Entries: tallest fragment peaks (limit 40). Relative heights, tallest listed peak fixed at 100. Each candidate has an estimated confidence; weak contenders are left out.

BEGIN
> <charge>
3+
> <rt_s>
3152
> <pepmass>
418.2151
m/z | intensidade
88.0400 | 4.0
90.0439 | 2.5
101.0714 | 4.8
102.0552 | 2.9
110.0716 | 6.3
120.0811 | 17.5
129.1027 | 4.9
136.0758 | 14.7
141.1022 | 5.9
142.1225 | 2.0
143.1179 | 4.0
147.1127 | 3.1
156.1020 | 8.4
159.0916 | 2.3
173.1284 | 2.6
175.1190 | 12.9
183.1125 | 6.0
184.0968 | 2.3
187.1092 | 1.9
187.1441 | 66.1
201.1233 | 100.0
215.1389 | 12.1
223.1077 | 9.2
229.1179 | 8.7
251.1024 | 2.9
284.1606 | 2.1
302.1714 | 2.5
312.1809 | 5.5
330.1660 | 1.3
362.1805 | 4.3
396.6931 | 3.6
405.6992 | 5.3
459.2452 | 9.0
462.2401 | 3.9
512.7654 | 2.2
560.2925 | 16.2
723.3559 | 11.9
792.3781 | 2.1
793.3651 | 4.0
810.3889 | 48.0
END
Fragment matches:
175.1190,y(1)
312.1809,y(2)
459.2452,y(3)
560.2925,y(4)
723.3559,y(5)
362.1805,y(5)^2
810.3889,y(6)
405.6992,y(6)^2
462.2401,y(7)^2
512.7654,y(8)^2
229.1179,b(2)
330.1660,b(3)
792.3781,y(6)-H2O
793.3651,y(6)-NH3
396.6931,y(6)-H2O^2
88.0400,a(1)
201.1233,a(2)
302.1714,a(3)
187.1441,internal-IT-CO
215.1389,internal-IT
223.1077,internal-SY-CO
251.1024,internal-SY
110.0716,H immonium
120.0811,F immonium
136.0758,Y immonium
Match: DITLSYTFHR - confident, 99%
Modifications: none | Monoisotopic mass: 1251.6248 Da | Bond coverage: 8 of 9 | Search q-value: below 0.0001

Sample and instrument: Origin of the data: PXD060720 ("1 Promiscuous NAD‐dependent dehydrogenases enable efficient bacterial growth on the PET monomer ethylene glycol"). Sample origin: Paracoccus denitrificans SD1. Recorded for this sample: material: cells. Digestion was done with trypsin. Mass spectrometer: Orbitrap Exploris 480. Fragmentation method: HCD.